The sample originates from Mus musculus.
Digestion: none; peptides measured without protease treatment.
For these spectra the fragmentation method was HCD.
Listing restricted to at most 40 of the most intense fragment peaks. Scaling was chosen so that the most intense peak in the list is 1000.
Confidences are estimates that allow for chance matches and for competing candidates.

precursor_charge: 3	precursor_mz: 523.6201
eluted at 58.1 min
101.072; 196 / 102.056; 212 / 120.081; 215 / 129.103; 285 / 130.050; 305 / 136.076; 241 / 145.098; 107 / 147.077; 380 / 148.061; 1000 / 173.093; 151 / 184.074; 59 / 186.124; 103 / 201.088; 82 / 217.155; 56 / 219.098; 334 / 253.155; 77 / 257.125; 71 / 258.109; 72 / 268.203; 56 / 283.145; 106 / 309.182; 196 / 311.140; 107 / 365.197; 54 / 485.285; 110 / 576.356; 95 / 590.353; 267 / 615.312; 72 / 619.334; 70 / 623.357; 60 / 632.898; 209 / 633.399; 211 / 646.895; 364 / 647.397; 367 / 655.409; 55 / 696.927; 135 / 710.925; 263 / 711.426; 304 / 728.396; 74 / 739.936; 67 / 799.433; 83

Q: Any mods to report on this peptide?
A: No modification to report.

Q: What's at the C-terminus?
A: E (glutamate).

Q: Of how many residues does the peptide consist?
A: Length: 14 residues.

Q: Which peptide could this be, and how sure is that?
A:
1. ATGKQELAKYFLAE (confident)

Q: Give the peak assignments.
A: imm Q = 101.072; imm E = 102.056; imm F = 120.081; y1-H2O = 130.050; imm Y = 136.076; a2 = 145.098; y1 = 148.061; b2 = 173.093; y2-H2O = 201.088; y2 = 219.098; b6 = 615.312; b11(2+) = 619.334; b7 = 728.396; b8 = 799.433

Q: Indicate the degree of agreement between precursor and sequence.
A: m/z calculated: 523.6155. Resulting error: +8.8 ppm.